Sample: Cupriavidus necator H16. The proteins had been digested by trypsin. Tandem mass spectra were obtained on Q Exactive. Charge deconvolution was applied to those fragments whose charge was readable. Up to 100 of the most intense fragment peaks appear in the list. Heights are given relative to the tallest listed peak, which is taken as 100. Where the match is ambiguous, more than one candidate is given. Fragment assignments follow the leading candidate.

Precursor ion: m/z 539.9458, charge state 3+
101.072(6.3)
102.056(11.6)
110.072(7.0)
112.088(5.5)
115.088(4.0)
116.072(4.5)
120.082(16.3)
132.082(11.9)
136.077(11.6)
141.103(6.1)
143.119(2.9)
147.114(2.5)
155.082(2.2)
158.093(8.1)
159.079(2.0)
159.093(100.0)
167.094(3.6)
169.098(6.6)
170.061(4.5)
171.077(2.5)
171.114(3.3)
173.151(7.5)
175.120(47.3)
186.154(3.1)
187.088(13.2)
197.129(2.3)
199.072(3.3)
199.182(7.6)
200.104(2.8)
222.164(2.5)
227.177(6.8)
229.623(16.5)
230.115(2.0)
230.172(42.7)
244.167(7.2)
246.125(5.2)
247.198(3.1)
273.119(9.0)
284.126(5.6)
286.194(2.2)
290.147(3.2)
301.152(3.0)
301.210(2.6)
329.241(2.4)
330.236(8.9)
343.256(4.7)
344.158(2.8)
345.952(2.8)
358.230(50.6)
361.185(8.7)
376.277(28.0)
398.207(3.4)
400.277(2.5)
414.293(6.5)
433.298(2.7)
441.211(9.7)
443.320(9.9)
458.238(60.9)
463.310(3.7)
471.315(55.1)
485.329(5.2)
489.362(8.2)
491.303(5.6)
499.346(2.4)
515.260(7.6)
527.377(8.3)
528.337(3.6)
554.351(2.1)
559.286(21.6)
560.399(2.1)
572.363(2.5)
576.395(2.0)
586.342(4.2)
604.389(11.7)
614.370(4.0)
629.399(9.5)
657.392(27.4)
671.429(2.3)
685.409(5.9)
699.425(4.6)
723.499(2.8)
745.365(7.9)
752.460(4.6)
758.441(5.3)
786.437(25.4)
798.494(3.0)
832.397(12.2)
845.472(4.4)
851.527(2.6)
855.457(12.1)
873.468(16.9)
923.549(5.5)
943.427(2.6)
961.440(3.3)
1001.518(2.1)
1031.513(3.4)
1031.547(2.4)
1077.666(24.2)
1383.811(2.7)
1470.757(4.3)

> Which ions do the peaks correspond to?
159.093 is Imm-W, 458.238 is y4, 471.315 is b2, 358.230 is b1, 175.120 is y1, 230.172 is cleaved tag, 657.392 is b3, 786.437 is b4, 559.286 is y5, 873.468 is b5, 229.623 is y4(2+), 832.397 is y7, 855.457 is b5-H2O, 102.056 is Imm-E, 443.320 is a2, 441.211 is y4-NH3, 629.399 is a3, 273.119 is y2-NH3, 330.236 is a1, 361.185 is y3, 158.093 is y1-NH3, 745.365 is y6, 169.098 is int PA, 101.072 is Imm-Q, 141.103 is int PA-CO, 284.126 is int PAD, 112.088 is Imm-R-NH3, 758.441 is a4, 845.472 is a5, 961.440 is y8, 290.147 is y2, 344.158 is y3-NH3, 943.427 is y8-H2O

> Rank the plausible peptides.
[TMT6plex]-QIWESWTPADR (confidence 0.99)